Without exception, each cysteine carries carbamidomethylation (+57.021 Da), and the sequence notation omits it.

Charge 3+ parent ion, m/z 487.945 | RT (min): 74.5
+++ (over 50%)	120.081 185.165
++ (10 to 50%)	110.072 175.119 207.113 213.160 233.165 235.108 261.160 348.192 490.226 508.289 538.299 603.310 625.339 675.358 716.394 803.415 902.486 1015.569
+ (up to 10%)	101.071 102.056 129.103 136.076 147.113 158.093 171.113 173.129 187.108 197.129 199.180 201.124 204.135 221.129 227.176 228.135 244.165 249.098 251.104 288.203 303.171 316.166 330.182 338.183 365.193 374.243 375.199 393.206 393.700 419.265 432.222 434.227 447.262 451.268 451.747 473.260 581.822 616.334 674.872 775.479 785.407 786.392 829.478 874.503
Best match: LVSFLVQHSYLR [secure]
Intensity explained: 71%; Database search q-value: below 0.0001; Species: Paracoccus denitrificans; Observed mass: 1460.813 Da
Identified fragments: Imm-Q (101.071); Imm-H (110.072); Imm-F (120.081); Imm-Y (136.076); y1-17 (158.093); y1 (175.119); a2 (185.165); internal VS (187.108); internal SF-28 (207.113); b2 (213.160); internal VQ (228.135); internal SF (235.108); internal SY (251.104); y2 (288.203); internal SFL-18 (330.182); y5^2 (338.183); internal SFL (348.192); internal VQH (365.193); y6-18^2 (393.206); y6-17^2 (393.700); a4 (419.265); b4 (447.262); y3 (451.268); y7^2 (451.747); y8^2 (508.289); y4 (538.299); y9^2 (581.822); y10-18^2 (616.334); y10^2 (625.339); y11^2 (674.872); y5 (675.358); y6-18 (785.407); y6-17 (786.392); y6 (803.415); y7 (902.486); y8 (1015.569)
Further peaks fit a co-eluting peptide: FLLLDAER [z=2] - b2 (261.160); b3 (374.243); y3 (375.199); y4 (490.226); y5 (603.310); y6 (716.394); y7 (829.478)

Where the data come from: Species: Paracoccus denitrificans PD1222. Recorded for this sample: strain: PD1222; material: cells; time: mid-exponential phase; extract: SDS lysate, tryptic peptides (SP3). The proteins underwent trypsin digestion. Data were collected on Q Exactive.